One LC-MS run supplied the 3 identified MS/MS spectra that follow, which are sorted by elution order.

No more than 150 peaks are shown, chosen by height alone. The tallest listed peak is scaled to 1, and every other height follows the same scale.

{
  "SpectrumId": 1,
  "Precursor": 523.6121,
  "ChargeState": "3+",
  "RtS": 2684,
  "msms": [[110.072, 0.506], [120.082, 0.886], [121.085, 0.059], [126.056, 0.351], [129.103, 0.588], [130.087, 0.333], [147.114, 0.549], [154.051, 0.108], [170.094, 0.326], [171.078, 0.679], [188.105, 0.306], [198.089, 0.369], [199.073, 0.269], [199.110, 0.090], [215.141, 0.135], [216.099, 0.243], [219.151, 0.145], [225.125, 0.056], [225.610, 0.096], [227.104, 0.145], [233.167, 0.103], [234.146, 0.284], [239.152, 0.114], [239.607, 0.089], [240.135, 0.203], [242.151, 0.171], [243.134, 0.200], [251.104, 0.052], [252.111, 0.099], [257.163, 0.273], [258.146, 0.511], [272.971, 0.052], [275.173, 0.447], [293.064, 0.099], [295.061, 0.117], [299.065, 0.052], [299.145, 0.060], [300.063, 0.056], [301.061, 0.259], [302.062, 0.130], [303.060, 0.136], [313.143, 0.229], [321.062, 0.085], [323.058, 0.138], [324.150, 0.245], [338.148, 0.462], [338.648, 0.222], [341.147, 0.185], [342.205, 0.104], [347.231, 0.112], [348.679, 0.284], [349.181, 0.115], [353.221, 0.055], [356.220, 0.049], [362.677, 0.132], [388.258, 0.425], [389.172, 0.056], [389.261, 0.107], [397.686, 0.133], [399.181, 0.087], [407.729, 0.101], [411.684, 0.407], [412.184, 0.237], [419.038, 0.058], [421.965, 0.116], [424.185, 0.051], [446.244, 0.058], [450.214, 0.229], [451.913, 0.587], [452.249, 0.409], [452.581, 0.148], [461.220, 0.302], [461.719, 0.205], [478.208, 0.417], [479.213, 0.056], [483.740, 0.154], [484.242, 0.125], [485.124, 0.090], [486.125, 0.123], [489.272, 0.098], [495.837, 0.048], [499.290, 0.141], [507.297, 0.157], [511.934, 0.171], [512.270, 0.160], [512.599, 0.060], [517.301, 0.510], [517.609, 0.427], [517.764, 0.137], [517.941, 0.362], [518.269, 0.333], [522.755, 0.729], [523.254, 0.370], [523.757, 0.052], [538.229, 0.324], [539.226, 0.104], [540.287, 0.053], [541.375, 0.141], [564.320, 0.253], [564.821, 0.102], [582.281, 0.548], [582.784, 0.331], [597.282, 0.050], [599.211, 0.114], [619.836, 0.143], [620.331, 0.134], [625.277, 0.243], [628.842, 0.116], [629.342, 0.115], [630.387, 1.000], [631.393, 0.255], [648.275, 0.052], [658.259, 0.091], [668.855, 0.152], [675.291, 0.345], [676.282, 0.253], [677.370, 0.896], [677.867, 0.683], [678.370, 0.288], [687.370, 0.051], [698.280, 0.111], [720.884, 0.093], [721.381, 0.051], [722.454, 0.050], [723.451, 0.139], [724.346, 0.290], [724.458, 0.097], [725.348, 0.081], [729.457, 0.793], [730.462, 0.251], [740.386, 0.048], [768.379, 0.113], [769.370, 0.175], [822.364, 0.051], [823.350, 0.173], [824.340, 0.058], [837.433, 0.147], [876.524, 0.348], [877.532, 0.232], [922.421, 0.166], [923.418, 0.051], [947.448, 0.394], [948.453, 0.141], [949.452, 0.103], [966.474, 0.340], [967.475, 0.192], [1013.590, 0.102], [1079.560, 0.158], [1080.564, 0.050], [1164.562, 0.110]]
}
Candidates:
1. QSPENHFVIEIQK (0.99)
Calculated monoisotopic mass: 1567.7995 Da; Precursor error: +9.6 ppm; Matched intensity: 65%; Taxon: Homo sapiens; Neutral mass: 1567.814 Da
Peak labels:
- Imm-H, 110.07
- Imm-F, 120.08
- Imm-F 13C, 121.09
- y1-18, 129.10
- y1-17, 130.09
- y1, 147.11
- a2, 188.11
- b2-18, 198.09
- b2-17, 199.07
- int PE-28, 199.11
- int IE-28, 215.14
- b2, 216.10
- int IE-18, 225.13
- int PE, 227.10
- int IQ, 242.15
- int IE, 243.13
- int NH, 252.11
- y2-18, 257.16
- y2-17, 258.15
- y2, 275.17
- b6-18(2+), 338.15
- b6-18(2+) 13C, 338.65
- int PEN, 341.15
- int VIE, 342.21
- int IEI, 356.22
- y3, 388.26
- y3 13C, 389.26
- int NHF, 399.18
- b7-18(2+), 411.68
- b7-18(2+) 13C, 412.18
- b4-18, 424.19
- y11(3+), 451.91
- y11(3+) 13C, 452.25
- y11(3+) 13C2, 452.58
- b8-18(2+), 461.22
- b8-18(2+) 13C, 461.72
- int PENH, 478.21
- int PENH 13C, 479.21
- int FVIE, 489.27
- y4-18, 499.29
- y8(2+), 507.30
- y4, 517.30
- precursor-18(3+), 517.61
- b9-18(2+), 517.76
- precursor-18(3+) 13C, 517.94
- b5-18, 538.23
- y9(2+), 564.32
- y9(2+) 13C, 564.82
- b10-18(2+), 582.28
- b10-18(2+) 13C, 582.78
- y10-18(2+), 619.84
- int PENHF, 625.28
- y10(2+), 628.84
- y10(2+) 13C, 629.34
- y5, 630.39
- y5 13C, 631.39
- y11-17(2+), 668.86
- b6-18, 675.29
- y11(2+), 677.37
- y11(2+) 13C, 677.87
- y11(2+) 13C2, 678.37
- y12(2+), 720.88
- y12(2+) 13C, 721.38
- int PENHFV, 724.35
- int PENHFV 13C, 725.35
- y6, 729.46
- y6 13C, 730.46
- b7-18, 822.36
- b7-17, 823.35
- y7, 876.52
- y7 13C, 877.53
- b8-17, 922.42
- b8-17 13C, 923.42
- y8, 1013.59

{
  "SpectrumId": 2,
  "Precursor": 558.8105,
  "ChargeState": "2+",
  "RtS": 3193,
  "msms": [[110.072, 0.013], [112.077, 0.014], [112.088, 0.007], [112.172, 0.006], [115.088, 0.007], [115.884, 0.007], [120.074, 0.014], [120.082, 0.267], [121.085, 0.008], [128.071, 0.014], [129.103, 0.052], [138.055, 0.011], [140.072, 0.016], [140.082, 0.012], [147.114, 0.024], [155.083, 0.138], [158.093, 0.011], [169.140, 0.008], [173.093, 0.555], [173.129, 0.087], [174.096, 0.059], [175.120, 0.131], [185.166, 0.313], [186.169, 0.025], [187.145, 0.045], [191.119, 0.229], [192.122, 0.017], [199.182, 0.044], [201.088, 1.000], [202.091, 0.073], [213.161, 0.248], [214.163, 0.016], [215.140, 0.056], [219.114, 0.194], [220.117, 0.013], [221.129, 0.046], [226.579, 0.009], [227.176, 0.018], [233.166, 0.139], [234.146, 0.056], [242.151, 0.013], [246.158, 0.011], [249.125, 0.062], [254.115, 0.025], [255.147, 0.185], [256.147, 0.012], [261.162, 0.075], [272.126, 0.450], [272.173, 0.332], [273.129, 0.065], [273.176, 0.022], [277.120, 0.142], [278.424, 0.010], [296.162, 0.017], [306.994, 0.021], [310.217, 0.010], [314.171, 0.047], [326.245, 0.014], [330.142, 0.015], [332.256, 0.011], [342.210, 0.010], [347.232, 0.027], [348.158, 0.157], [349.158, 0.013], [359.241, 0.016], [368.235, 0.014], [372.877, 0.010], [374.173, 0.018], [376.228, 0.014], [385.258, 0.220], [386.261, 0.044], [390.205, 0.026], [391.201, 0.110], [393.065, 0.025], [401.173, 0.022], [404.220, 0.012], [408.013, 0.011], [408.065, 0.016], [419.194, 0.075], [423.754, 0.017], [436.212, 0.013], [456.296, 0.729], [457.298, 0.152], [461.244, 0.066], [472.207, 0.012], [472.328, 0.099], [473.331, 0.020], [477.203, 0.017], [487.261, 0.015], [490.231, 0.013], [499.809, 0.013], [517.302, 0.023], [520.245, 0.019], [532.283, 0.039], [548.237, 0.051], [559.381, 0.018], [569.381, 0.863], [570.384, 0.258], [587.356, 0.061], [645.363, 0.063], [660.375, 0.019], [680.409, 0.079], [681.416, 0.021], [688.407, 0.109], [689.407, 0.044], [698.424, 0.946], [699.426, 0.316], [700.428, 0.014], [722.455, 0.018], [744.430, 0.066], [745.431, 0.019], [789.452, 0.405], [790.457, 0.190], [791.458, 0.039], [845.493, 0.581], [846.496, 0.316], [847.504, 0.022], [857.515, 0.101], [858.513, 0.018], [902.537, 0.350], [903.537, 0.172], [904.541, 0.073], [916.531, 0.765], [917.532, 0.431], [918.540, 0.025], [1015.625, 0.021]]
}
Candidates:
1. AEAFEIALPR (0.99)
Calculated monoisotopic mass: 1115.5975 Da; Precursor error: +8.0 ppm; Matched intensity: 73%; Taxon: Homo sapiens; Neutral mass: 1115.606 Da
Peak labels:
- Imm-R-17, 112.09
- Imm-F, 120.08
- Imm-F 13C, 121.09
- y1-17, 158.09
- a2, 173.09
- a2 13C, 174.10
- y1, 175.12
- int AF-28, 191.12
- int AF-28 13C, 192.12
- b2, 201.09
- b2 13C, 202.09
- int AF, 219.11
- int AF 13C, 220.12
- int FE-28, 249.13
- b3-18, 254.12
- y2-17, 255.15
- b3, 272.13
- y2, 272.17
- b3 13C, 273.13
- y2 13C, 273.18
- int FE, 277.12
- int EIA-18, 296.16
- int EIA, 314.17
- int EAF, 348.16
- y3-17, 368.24
- y3, 385.26
- y3 13C, 386.26
- int FEI, 390.21
- a4, 391.20
- b4, 419.19
- y4, 456.30
- y4 13C, 457.30
- int AFEI, 461.24
- int EAFE, 477.20
- a5, 520.25
- b5, 548.24
- y5, 569.38
- y5 13C, 570.38
- y6-18, 680.41
- y6-18 13C, 681.42
- y6, 698.42
- y6 13C, 699.43
- y6 13C2, 700.43
- y7, 845.49
- y7 13C, 846.50
- y7 13C2, 847.50
- y8, 916.53
- y8 13C, 917.53
- y8 13C2, 918.54

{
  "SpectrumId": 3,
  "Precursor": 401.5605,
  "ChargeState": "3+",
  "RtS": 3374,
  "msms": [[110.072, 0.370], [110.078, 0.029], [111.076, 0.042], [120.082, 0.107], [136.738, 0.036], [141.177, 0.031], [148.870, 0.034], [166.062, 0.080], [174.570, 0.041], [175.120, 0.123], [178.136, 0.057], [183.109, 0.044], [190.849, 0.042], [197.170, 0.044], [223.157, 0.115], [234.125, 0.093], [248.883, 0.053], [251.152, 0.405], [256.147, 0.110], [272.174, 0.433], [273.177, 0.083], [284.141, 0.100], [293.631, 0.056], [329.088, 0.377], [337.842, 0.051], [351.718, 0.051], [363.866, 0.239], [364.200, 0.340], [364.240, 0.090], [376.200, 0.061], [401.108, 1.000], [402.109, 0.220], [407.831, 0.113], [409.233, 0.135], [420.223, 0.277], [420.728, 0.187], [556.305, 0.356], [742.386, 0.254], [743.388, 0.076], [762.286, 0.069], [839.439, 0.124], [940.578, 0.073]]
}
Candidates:
1. LHLPWFHPR (0.99)
Calculated monoisotopic mass: 1201.6509 Da; Precursor error: +7.3 ppm; Matched intensity: 55%; Taxon: Homo sapiens; Neutral mass: 1201.660 Da
Peak labels:
- Imm-H, 110.07
- Imm-H 13C, 111.08
- Imm-F, 120.08
- y1, 175.12
- a2, 223.16
- b2, 251.15
- int PW-28, 256.15
- y2, 272.17
- y2 13C, 273.18
- int PW, 284.14
- y8(3+), 363.87
- b3, 364.24
- y3, 409.23
- y6(2+), 420.22
- y6(2+) 13C, 420.73
- y4, 556.31
- y5, 742.39
- y5 13C, 743.39
- y6, 839.44

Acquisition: The sample was obtained from Homo sapiens. Fragmentation was carried out by HCD.